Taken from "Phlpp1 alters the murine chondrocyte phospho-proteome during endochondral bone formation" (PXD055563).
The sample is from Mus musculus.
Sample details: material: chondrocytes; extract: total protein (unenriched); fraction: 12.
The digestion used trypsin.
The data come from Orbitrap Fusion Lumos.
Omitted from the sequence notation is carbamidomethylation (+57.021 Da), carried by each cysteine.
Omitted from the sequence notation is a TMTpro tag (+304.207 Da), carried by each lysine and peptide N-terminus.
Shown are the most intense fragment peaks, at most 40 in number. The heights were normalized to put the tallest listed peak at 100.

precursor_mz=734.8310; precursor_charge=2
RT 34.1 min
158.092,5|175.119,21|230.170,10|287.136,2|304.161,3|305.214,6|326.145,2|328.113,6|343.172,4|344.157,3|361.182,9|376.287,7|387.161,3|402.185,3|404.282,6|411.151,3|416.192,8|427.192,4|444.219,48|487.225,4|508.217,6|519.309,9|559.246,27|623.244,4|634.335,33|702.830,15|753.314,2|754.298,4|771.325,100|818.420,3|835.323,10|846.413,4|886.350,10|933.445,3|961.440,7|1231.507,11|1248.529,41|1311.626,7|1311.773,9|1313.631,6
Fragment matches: 175.119 -> y1 +R, 304.161 -> y2 +E, 361.182 -> y3 +G, 508.217 -> y4 +M[Oxidation], 623.244 -> y5 +D, 835.323 -> y7 +PD, 404.282 -> b1 +V, 519.309 -> b2 +D, 634.335 -> b3 +D, 846.413 -> b5 +PD, 961.440 -> b6 +D, 158.092 -> y1-NH3, 287.136 -> y2-NH3, 343.172 -> y3-H2O, 344.157 -> y3-NH3, 444.219 -> y4-CH4SO, 559.246 -> y5-CH4SO, 771.325 -> y7-CH4SO, 886.350 -> y8-CH4SO, 376.287 -> a1, 818.420 -> a5, 933.445 -> a6, 702.830 -> prec-CH4SO^2+, 328.113 -> DDP internal, 305.214 -> tag ion
Plausible peptides:
1. VDDPDDM[Oxidation]GER (almost certain)
PTMs: oxidation on M7
Molecular formula: C52[13C]7H94N14[15N]2O25S
Error: +0.1 ppm
Bond coverage: 8 of 9
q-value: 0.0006
Protein's organism: Mus musculus
Stretches of unproven order: P4-D5